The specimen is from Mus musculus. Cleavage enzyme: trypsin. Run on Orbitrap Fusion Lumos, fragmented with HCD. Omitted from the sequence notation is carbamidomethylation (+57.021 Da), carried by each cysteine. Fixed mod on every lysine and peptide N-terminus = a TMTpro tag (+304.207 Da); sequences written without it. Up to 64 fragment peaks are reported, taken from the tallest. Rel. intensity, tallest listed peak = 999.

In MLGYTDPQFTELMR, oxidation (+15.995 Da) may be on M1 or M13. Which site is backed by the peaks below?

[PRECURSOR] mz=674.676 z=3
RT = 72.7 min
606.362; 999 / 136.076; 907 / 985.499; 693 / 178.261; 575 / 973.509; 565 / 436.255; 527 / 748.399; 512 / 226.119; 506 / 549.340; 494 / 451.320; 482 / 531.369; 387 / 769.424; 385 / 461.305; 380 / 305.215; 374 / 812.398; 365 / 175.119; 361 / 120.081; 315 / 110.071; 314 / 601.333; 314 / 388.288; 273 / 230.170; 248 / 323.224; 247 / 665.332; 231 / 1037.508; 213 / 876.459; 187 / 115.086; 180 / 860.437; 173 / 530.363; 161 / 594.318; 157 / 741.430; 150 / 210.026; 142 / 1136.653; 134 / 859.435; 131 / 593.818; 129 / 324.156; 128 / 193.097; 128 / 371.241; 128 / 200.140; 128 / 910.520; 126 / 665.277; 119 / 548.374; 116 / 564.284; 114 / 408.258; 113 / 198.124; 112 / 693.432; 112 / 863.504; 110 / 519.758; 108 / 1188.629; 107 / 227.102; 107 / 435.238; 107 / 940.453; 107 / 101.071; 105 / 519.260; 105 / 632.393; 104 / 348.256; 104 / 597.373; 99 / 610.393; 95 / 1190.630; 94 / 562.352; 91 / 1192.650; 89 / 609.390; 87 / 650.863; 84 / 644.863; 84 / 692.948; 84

Assigned site M13: MLGYTDPQFTELM(+15.99)R. Judged by b(1)+ at 436.255, b(3)+ at 606.362 and b(6)+ at 985.499, the fit is to M13 and not to M1.

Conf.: 99%
Peaks accounted for: imm Q at 101.07 | imm F at 120.08 | imm Y at 136.08 | y(1)+ at 175.12 | int. PQ-CO at 198.12 | int. PQ at 226.12 | whole tag at 305.22 | y(3)-CH4SO+ at 371.24 | a(1)+ at 408.26 | y(3)+ at 435.24 | b(1)+ at 436.26 | y(8)++ at 519.26 | y(8)++ isotope at 519.76 | b(2)+ at 549.34 | y(4)+ at 564.28 | y(5)-CH4SO+ at 601.33 | b(3)+ at 606.36 | y(5)+ at 665.33 | a(4)+ at 741.43 | y(6)-CH4SO+ at 748.40 | b(4)+ at 769.42 | y(6)+ at 812.40 | y(7)-CH4SO+ at 876.46 | y(7)+ at 940.45 | y(8)-CH4SO+ at 973.51 | b(6)+ at 985.50 | y(8)+ at 1037.51